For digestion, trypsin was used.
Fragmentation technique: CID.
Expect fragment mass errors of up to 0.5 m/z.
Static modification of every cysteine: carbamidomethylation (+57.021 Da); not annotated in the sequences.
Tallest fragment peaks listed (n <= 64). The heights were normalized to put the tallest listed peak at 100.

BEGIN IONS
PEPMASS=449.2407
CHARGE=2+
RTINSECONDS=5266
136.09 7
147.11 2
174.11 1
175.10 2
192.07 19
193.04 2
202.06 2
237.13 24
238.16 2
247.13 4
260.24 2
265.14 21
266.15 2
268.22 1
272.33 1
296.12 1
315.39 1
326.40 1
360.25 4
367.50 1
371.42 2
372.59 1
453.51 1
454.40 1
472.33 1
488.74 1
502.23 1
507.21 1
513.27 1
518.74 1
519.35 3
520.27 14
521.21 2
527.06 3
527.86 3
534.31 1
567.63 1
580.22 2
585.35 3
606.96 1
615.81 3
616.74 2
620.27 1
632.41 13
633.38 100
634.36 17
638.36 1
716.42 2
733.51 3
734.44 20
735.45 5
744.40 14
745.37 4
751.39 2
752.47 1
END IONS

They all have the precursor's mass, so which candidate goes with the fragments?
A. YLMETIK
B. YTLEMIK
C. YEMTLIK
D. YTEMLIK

B, that is, YTLEMIK. Ion matches (b and y): 6 for A, 10 for B, 7 for C and 8 for D.

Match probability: 99%
Explained peaks: 147.11 is y1 | 520.27 is y4 | 633.38 is y5 | 734.44 is y6 | 265.14 is b2 | 751.39 is b6 | 247.13 is b2-H2O | 360.25 is b3-H2O | 733.51 is b6-H2O | 237.13 is a2 | 521.21 is y4 13C | 634.36 is y5 13C | 735.45 is y6 13C | 752.47 is b6 13C